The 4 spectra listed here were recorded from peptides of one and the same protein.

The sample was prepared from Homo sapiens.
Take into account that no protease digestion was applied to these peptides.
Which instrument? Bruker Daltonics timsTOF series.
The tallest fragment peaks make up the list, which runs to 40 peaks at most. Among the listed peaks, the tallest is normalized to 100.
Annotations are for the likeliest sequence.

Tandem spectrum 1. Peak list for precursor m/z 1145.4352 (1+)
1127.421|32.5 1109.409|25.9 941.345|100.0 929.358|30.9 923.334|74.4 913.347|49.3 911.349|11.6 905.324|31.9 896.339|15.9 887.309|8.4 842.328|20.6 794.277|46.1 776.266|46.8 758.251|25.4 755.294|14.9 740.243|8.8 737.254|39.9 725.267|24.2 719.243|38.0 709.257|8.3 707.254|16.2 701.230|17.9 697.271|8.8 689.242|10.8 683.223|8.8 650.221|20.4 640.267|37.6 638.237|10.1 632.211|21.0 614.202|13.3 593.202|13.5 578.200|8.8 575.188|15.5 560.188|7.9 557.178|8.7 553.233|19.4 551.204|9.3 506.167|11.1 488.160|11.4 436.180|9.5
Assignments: b5-H2O at 488.160, b5 at 506.167, y5 at 553.233, b6-H2O at 575.188, b6 at 593.202, b7-H2O at 632.211, y6 at 640.267, b7 at 650.221, a8 at 709.257, b8-H2O at 719.243, b8 at 737.254, y7 at 755.294, b9-H2O at 776.266, b9 at 794.277, y8 at 842.328, y9-H2O at 911.349, a10 at 913.347, b10-H2O at 923.334, y9 at 929.358, b10 at 941.345, p-H2O at 1127.421
Assignment: SESSDSGSGFW
Match confidence: 0.99
Next best: nothing close

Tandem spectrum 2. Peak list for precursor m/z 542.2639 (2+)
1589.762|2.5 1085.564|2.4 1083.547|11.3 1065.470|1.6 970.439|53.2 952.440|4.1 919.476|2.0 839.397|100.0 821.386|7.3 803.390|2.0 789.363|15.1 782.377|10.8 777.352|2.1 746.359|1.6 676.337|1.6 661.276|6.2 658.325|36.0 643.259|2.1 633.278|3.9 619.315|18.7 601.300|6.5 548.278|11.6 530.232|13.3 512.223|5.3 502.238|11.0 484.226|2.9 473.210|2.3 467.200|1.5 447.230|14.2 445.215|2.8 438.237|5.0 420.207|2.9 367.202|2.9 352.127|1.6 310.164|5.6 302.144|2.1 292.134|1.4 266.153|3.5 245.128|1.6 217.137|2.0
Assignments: a2 at 217.137, b2 at 245.128, internal-MGY at 352.127, internal-THK at 367.202, y7^2+ at 420.207, internal-ATHK at 438.237, y3 at 447.230, internal-YATH at 473.210, y4 at 548.278, y5-H2O at 601.300, y5 at 619.315, y6 at 782.377, y7-H2O at 821.386, y7 at 839.397, y8-H2O at 952.440, y8 at 970.439
Assignment: LMGYATHKY
Match confidence: 0.99
Next best: nothing close

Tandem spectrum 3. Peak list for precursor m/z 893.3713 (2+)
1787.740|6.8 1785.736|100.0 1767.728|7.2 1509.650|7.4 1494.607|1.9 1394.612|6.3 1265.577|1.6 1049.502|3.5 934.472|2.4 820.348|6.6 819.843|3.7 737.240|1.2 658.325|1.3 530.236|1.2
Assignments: b5 at 530.236, b6 at 658.325, y6 at 737.240, b14^2+ at 819.843, b14^2+ iso1 at 820.348, b8 at 934.472, b9 at 1049.502, b11 at 1265.577, b12 at 1394.612, y12 at 1494.607, b13 at 1509.650, p at 1785.736
Assignment: GYATHKYLDSEEDEE
Match confidence: 0.99
Next best: nothing close

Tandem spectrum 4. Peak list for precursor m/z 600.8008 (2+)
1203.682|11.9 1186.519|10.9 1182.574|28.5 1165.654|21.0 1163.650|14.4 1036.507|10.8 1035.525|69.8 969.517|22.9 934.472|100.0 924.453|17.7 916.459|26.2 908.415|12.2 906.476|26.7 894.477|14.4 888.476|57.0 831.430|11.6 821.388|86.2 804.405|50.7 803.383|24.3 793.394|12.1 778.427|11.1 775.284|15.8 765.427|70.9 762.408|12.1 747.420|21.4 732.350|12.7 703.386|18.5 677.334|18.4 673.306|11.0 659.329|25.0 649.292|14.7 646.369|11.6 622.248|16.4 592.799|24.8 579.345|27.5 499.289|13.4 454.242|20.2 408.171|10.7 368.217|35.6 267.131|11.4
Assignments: y2 at 267.131, y5 at 579.345, b6 at 622.248, b7-H2O at 732.350, y6-H2O at 747.420, y6 at 765.427, a8 at 793.394, b8-H2O at 803.383, b8 at 821.388, y7-H2O at 894.477, a9 at 906.476, b9-H2O at 916.459, b9 at 934.472, y8 at 969.517, b10 at 1035.525
Assignment: SGSGFWKALTF
Match confidence: 0.99
Next best: nothing close

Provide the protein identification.
Interferon alpha-inducible protein 6 (IFI6, P09912).

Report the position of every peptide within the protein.
SESSDSGSGFW (29-39), SGSGFWKALTF (34-44), LMGYATHKY (114-122), GYATHKYLDSEEDEE (116-130).

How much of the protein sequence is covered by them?
The peptides include 33 of the 130 residues of the protein (25%).